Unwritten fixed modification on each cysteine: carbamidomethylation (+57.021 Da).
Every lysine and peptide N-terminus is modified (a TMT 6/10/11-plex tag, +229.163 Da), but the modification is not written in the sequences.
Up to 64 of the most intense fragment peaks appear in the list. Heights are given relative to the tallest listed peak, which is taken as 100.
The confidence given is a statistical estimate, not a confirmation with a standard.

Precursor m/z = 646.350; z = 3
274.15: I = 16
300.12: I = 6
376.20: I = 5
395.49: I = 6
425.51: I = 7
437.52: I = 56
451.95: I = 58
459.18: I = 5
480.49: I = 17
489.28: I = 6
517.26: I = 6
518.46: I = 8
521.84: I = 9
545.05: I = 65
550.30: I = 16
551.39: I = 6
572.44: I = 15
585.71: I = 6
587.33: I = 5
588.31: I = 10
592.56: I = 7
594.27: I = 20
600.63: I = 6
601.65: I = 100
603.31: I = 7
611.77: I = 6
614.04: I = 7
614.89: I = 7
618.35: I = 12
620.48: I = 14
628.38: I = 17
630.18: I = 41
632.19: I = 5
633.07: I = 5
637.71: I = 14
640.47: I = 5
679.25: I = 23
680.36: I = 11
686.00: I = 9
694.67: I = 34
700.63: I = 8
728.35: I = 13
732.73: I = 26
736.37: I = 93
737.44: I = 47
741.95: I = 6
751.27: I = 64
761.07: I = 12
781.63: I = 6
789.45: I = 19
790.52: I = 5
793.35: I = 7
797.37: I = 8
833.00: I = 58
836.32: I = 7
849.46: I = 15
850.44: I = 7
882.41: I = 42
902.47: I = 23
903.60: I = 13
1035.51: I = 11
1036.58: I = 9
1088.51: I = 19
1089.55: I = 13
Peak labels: y2 at 274.15 | y4 at 550.30 | y5 at 679.25 | y6 at 736.37 | y7 at 849.46 | y7²⁺ at 425.51 | y9 at 1035.51 | y9²⁺ at 518.46 | y11²⁺ at 603.31 | b2 at 459.18 | b3 at 572.44 | b5 at 789.45 | b6 at 902.47 | b6²⁺ at 451.95 | b7²⁺ at 480.49 | b8 at 1088.51 | b8²⁺ at 545.05 | b9²⁺ at 601.65 | b10²⁺ at 630.18 | b11²⁺ at 694.67 | b12²⁺ at 751.27 | b14²⁺ at 882.41 | y11-H2O²⁺ at 594.27 | b12-H2O²⁺ at 741.95 | y4 13C at 551.39 | y5 13C at 680.36 | y6 13C at 737.44 | b5 13C at 790.52 | y7 13C at 850.44 | b6 13C at 903.60 | y9 13C at 1036.58 | b8 13C at 1089.55
Potential peptides:
1) TQICGIGEIGEIYVR (0.99)
Modifications: only the fixed ones
Calculated monoisotopic mass: 1936.0291 Da
Intensity explained: 69%
Backbone bonds with an ion: 13 of 14
Source protein: L-2-aminoadipate reductase (LYS2, P07702)
Protein positions: 611-625
Protein's organism: Saccharomyces cerevisiae
Residues the ladder does not order: T1-Q2

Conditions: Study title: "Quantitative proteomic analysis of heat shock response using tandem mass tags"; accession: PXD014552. Sample species: Saccharomyces cerevisiae. Conditions of this sample: run type: fraction series; method: TMT 2-plex, multinotch SPS-MS3, Orbitrap Fusion; fraction: super-fraction 2. The fragment scans are low resolution (about ±0.5 m/z).